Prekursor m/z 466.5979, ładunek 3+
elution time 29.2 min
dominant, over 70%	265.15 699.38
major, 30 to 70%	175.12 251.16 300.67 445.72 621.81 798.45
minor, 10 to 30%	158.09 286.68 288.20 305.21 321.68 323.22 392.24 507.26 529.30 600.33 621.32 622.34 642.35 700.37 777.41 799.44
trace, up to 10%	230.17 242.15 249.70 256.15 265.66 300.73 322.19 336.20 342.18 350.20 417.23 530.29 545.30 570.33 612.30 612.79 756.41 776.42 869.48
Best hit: [TMTpro]-SHAVGPQEIR
Est. probability: 99%
Alternatives: none close
Chemical formula: C54[13C]7H101N17[15N]2O18; Share of listed intensity explained: 56%; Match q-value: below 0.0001; Protein match: ATP-dependent DNA helicase DDX31 (DDX31, Q9H8H2); Residues: 678-687; Species: Homo sapiens; Observed mass: 1396.772 Da
Matched peaks: 158.09 [y1-17], 175.12 [y1], 256.15 [b2-18^2+], 265.15 [b2^2+], 288.20 [y2], 300.67 [b3^2+], 305.21 [tag ion], 321.68 [y5^2+], 350.20 [b4^2+], 392.24 [b1], 529.30 [b2], 545.30 [y4], 600.33 [b3], 642.35 [y5], 699.38 [y6], 756.41 [b5], 798.45 [y7], 869.48 [y8]

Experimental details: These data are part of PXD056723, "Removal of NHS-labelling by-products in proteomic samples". The study's record names Homo sapiens and Bos taurus. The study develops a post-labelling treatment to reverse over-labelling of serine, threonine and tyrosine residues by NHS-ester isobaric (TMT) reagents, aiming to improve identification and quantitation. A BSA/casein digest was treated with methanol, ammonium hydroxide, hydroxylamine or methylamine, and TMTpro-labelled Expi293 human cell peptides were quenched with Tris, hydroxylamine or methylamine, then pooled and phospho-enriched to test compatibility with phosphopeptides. Sample conditions: strain: Expi293; material: cell line tryptic peptides; treatment: Tris quench. The protein sample was treated with trypsin for digestion. The instrument in this experiment was Orbitrap Ascend; ions were fragmented by HCD.